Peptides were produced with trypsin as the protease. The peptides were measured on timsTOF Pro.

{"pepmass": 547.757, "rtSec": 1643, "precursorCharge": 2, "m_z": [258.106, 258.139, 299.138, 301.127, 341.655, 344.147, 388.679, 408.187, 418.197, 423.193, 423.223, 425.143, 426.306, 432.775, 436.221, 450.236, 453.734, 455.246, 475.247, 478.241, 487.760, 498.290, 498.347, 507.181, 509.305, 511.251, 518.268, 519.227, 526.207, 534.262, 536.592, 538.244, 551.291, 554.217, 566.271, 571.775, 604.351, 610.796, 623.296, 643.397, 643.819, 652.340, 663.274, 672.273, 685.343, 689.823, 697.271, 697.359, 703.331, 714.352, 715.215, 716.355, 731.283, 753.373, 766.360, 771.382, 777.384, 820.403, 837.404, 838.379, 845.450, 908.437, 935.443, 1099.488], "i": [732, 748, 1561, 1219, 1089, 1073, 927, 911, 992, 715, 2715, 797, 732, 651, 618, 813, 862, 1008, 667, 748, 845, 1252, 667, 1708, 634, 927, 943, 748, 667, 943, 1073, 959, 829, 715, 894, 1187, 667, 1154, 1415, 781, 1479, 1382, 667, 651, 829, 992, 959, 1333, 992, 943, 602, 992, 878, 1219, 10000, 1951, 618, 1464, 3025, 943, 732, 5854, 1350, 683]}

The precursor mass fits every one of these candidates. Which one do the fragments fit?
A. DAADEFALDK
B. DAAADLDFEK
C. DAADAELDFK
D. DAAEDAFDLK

Best fit: B
Number of matched b and y ions: 3 for A, 7 for B, 3 for C and 3 for D.

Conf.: 99%
Annotated peaks:
423.223 → y3
538.244 → y4
766.360 → y6
837.404 → y7
908.437 → y8
258.106 → b3
672.273 → b7
344.147 → internal-DLD